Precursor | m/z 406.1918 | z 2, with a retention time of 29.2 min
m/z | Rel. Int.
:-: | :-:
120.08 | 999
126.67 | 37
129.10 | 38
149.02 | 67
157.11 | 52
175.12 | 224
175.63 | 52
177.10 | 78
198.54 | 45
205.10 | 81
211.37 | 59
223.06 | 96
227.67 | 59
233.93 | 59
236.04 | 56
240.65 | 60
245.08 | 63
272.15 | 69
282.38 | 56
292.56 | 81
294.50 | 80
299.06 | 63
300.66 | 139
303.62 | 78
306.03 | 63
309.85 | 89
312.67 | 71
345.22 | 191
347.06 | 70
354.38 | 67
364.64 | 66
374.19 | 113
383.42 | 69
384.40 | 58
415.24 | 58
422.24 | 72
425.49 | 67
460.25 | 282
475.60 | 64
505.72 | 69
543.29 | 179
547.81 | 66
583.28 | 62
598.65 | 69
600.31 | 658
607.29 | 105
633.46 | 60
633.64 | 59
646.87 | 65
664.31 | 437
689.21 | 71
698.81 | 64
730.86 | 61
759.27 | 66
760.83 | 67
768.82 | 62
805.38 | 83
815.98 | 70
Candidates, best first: {"FGM(ox)DAVR": "99%"}
PTMs: oxidation on M3; Elemental formula: C34H54N10O11S; Theoretical neutral mass: 810.3694 Da; Precursor mass error: -0.5 ppm; Intensity explained: 52%; Bonds covered: 5 of 6; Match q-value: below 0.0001; Source protein: Uncharacterized protein (CHLRE_06g258700v5, A0A2K3DMK8); Taxon: Chlamydomonas reinhardtii; Measured neutral mass: 810.369 Da
Interpreted peaks: y1 (175.12); y3 (345.22); y4 (460.25); y5 (607.29); y6 (664.31); b2 (205.10); y5-CH4SO (543.29); y6-CH4SO (600.31); a2 (177.10); p-CH4SO^2+ (374.19); immonium F (120.08)

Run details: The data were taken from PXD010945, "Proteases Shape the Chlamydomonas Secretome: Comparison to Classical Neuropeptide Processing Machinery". The sample under study is from Chlamydomonas reinhardtii. Soluble secretome of mating Chlamydomonas reinhardtii gametes (plus and minus mixed) was analysed to find proteases and cleaved extracellular matrix proteins such as pherophorins. Proteins were fractionated by SDS-PAGE gel slices and identified by LC-MS/MS. Runs are replicate secretome preparations without a comparison between conditions. Experimental condition: material: soluble secretome of mating gametes; extract: SDS-PAGE gel slice, tryptic digest. Enzyme: trypsin. Instrument for these spectra: Orbitrap Fusion.